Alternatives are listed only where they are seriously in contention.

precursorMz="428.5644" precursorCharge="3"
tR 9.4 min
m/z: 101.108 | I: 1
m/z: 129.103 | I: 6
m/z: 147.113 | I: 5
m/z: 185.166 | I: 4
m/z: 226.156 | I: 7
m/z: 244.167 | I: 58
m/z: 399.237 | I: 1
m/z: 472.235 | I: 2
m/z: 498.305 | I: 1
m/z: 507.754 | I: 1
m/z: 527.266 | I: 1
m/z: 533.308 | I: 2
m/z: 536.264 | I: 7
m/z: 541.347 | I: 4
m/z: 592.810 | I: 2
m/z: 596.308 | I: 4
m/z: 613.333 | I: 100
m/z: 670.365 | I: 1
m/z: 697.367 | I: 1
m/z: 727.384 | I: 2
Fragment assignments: 536.264 = y11²⁺ | 596.308 = b7-H2O | 185.166 = a2 | 533.308 = y5 | 472.235 = y9²⁺ | 727.384 = y7 | 592.810 = y12²⁺ | 527.266 = y11-H2O²⁺ | 507.754 = y10²⁺ | 670.365 = y6
Leading candidate: VLGASEGHGTTVR, probability 0.90
Molecular formula: C53H90N18O19; Theoretical neutral mass: 1282.6630 Da; Cleavages seen: 7 of 12; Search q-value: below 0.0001; Species: Nitratidesulfovibrio vulgaris

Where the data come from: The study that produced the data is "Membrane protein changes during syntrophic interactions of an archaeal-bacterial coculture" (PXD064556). The study covers Nitratidesulfovibrio vulgaris str. Hildenborough and Methanococcus maripaludis S2. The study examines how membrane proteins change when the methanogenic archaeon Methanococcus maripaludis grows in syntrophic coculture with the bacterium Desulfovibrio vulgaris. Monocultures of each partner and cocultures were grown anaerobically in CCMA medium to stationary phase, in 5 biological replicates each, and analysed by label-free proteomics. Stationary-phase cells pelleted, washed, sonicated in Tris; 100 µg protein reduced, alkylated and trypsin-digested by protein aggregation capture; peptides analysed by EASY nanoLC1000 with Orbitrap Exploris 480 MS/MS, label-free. Experimental condition: material: whole cells; medium: CCMA medium, anaerobic, 37 °C; time: stationary phase. Protease: trypsin. Instrument: Orbitrap Exploris 480; fragmentation: HCD.